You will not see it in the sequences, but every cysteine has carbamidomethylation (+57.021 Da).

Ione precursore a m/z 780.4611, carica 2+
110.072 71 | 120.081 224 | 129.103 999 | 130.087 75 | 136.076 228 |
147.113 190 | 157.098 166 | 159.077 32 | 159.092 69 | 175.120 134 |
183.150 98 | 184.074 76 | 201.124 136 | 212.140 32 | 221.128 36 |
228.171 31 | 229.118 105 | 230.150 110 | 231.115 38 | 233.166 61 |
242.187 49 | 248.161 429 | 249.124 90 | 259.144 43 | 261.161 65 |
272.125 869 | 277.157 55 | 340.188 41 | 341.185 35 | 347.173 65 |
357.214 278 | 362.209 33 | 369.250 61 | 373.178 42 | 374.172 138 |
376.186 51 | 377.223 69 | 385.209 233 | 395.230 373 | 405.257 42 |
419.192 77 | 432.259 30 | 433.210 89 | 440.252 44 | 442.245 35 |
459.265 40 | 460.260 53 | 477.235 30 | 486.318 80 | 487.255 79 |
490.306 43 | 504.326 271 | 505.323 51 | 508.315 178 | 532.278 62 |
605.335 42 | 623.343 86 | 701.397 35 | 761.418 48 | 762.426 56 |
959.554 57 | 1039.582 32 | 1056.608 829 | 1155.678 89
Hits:
  YLKVPGSVVSLIER 90%
Molecular formula: C72H122N18O20
Calculated mass: 1558.9083 Da
Precursor mass error: -0.4 ppm
Intensity explained: 23%
Source protein: Eukaryotic translation initiation factor 3 subunit C (nip-1, Q7SBD4)
Taxon: Neurospora crassa
Stretches of unproven order: Y1-L2, G6-E13
Fragment matches: {"1056.608": "y_10", "504.326": "b_4", "136.076": "immonium Y", "175.120": "y_1", "1155.678": "y_11", "486.318": "b_4-H2O", "959.554": "y_9", "277.157": "b_2", "440.252": "internal-PGSVV", "259.144": "b_2-H2O", "405.257": "b_3", "341.185": "internal-VPGS", "1039.582": "y_10-NH3"}

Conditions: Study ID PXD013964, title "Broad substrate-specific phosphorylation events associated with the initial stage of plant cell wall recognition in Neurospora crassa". The sample was obtained from Neurospora crassa. The sample: strain: FGSC 2489; genotype: wild type; medium: Vogel's salts, pre-grown on 2% sucrose; treatment: D-xylose; dose: 2 mM; time: 2 minute. The protease here was trypsin. The peptides were measured on Q Exactive.